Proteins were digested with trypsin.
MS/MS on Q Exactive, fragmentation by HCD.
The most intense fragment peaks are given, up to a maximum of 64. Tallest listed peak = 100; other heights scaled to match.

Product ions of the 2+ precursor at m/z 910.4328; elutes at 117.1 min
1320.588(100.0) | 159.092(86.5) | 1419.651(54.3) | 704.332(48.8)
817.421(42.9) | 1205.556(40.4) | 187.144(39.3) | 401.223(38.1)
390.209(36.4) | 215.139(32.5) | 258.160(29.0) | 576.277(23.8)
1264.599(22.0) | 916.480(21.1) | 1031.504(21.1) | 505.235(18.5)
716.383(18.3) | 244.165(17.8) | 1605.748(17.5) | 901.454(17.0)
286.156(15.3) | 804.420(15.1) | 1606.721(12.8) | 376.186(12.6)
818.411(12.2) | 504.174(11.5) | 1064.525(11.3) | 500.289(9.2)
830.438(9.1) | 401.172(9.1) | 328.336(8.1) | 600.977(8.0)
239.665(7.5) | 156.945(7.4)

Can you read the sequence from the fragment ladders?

Precursor: m/z 910.4328; charge: 2+; neutral mass: 1818.851 Da.

The y ions, taken from the C-terminus, build up from water plus a proton (19.018):
y(n) 390.209: +371.191 = a gap of unknown composition
y(n) 505.235: +115.026 = D
y(n) 576.277: +71.042 = A
y(n) 704.332: +128.055 = Q
y(n) 817.421: +113.089 = L/I
y(n) 916.480: +99.059 = V
y(n) 1031.504: +115.024 = D
y(n) 1205.556: +174.052 = tentatively S + S
y(n) 1320.588: +115.032 = D
y(n) 1419.651: +99.063 = V
y(n) 1605.748: +186.097 = W
Subtracting the last y ion from MH+: 214.11 = a mass that would fit D + V

b ladder, read from the N-terminal end, beginning with a proton (1.007):
b2 215.139: +214.132 = a mass that would fit L/I + T
b3 401.223: +186.084 = W
b4 500.289: +99.066 = V

These singly charged ions give only part of the sequence: <gap 214.132>WVD<gap 174.052>DVLQAD<gap 371.191>. Any L could be I.

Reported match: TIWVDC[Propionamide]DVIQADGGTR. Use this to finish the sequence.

- TI: calculated 214.132, observed 214.132
- C[Propionamide]: calculated 174.046, observed 174.052
- GGTR: calculated 371.192, observed 371.191
Its calculated mass is 1818.857 Da, and the precursor gives 1818.851.

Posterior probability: 0.85
Alternatives: TLWVDC[Propionamide]DVLQADGGTR (0.05)
Annotation (top candidate):
- 159.092: imm(W)
- 187.144: a2
- 215.139: b2
- 258.160: y2-H2O
- 286.156: internal WV
- 390.209: y4
- 401.223: b3
- 500.289: b4
- 504.174: internal VDC[Propionamide]D
- 505.235: y5
- 576.277: y6
- 704.332: y7
- 817.421: y8
- 916.480: y9
- 1031.504: y10
- 1205.556: y11
- 1320.588: y12
- 1419.651: y13
- 1605.748: y14